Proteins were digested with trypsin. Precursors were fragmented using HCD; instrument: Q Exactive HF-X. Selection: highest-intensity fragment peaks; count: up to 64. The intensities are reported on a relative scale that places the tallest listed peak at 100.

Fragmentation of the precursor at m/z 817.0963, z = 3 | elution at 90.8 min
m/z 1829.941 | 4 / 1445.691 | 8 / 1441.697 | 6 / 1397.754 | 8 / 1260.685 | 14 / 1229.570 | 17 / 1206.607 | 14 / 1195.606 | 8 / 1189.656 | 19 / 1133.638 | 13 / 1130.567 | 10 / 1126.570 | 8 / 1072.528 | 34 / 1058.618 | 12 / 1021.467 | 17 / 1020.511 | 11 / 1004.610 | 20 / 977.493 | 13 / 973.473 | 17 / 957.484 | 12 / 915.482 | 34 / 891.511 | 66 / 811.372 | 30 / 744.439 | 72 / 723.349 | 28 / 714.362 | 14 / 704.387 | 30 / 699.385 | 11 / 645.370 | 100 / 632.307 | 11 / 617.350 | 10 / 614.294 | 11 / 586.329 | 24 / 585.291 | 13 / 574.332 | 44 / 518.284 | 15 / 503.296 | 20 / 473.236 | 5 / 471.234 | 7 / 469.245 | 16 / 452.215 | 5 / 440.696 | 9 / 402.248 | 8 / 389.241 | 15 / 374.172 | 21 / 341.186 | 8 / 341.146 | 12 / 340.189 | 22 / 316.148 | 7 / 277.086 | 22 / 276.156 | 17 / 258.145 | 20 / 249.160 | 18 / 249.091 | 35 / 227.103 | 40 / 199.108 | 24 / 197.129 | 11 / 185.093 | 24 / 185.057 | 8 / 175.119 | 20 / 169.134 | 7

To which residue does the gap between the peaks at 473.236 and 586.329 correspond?
Between the peaks lies a gap of 113.093, matching leucine or isoleucine (L/I), for which the residue mass is 113.084.

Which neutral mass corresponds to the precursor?
Take the m/z, subtract 1.00728, multiply what remains by 3, and you get 2448.267 Da.

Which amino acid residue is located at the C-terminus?
R, that is, arginine.

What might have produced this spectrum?
  SGTLNLKQDDPFELFVAATNIR | confident

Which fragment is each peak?
175.119  y1
341.186  b4-H2O
374.172  internal PFE
402.248  y3
473.236  b5
503.296  y4
574.332  y5
585.291  b11++
586.329  b6
645.370  y6
723.349  b13++
744.439  y7
891.511  y8
1072.528  b10
1133.638  y10
1445.691  b13

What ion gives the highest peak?
Assignment for m/z 645.370: y6, i.e. the last 6 residues (AATNIR), charge 1+.

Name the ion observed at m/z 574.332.
m/z 574.332 represents y5, namely the last 5 residues (ATNIR), charge 1+.

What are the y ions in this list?
y1, y3, y4, y5, y6, y7, y8 and y10.